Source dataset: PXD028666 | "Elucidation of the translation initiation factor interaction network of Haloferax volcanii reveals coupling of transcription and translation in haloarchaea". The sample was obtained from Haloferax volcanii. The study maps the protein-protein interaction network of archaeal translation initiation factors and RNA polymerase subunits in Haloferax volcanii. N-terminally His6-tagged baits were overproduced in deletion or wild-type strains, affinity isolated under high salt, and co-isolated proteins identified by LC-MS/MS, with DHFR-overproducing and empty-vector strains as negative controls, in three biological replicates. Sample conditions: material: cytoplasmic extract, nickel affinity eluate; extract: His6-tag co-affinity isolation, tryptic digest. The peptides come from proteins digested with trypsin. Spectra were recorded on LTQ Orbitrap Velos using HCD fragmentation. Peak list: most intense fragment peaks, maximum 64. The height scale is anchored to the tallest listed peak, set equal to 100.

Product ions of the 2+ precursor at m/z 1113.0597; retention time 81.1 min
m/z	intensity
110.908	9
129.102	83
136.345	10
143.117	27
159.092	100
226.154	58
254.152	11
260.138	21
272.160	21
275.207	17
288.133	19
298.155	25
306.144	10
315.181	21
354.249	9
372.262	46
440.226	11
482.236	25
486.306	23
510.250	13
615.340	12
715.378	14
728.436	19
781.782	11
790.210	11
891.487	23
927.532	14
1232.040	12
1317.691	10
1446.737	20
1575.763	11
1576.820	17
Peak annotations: 129.102 -> y1-H2O+, 143.117 -> a2+, 159.092 -> imm. W, 226.154 -> int PK, 254.152 -> b3-H2O+, 260.138 -> int TW-CO, 272.160 -> b3+, 275.207 -> y2+, 288.133 -> int TW, 315.181 -> int WK, 354.249 -> y3-H2O+, 372.262 -> y3+, 440.226 -> b4-H2O+, 486.306 -> y4+, 615.340 -> y5+, 715.378 -> b6+, 728.436 -> y6+, 891.487 -> y7+
Suggested sequence: GITWKEETLM(+15.99)EYLENPKK, 0.90
Chemical formula: C100H157N23O32S; Error: -1.7 ppm; Order not fixed by the main ion series: G1-T3, W4-E6, E7-E11